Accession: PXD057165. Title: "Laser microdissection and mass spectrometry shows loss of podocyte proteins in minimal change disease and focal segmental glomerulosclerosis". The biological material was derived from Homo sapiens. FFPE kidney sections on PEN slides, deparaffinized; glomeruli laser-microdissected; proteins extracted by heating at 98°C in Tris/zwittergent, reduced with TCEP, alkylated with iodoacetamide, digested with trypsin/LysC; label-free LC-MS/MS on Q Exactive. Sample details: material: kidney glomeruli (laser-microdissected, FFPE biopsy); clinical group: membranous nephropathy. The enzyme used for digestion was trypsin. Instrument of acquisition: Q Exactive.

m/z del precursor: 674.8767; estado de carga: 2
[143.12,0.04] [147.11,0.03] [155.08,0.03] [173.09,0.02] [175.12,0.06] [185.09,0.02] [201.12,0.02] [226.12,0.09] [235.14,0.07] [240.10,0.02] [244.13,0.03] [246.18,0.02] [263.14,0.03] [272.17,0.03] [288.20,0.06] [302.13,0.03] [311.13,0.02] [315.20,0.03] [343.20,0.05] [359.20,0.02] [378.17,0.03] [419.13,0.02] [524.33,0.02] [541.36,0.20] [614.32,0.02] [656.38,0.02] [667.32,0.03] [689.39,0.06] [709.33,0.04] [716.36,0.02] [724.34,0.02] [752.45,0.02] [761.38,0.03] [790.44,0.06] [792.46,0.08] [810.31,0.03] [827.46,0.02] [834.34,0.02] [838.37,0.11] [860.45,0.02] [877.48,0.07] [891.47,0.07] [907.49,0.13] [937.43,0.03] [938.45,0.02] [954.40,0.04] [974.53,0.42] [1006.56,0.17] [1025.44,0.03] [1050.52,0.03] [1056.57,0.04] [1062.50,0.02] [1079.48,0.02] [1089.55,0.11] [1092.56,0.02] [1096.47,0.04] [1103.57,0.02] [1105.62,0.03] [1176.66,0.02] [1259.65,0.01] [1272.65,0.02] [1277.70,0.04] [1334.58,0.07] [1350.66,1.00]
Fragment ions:
y1	147.11
b2-18	155.08
b2	173.09
b3-18	226.12
b3	244.13
y2	246.18
a4	315.20
b4	343.20
y7	792.46
y8	907.49
b10	974.53
y9	1006.56
b11	1103.57
y10	1105.62
y11	1176.66
y12	1277.70
Candidate: ATAVVDGAFK(me)EVK
Reliability: medium
Other candidates: ATAVVDGAFKE(me)VK (very low)
The doubt is over which residue is modified.
Protein match: Peroxiredoxin-2 (PRDX2, P32119) | Taxon: Homo sapiens | Precursor neutral mass: 1347.739 Da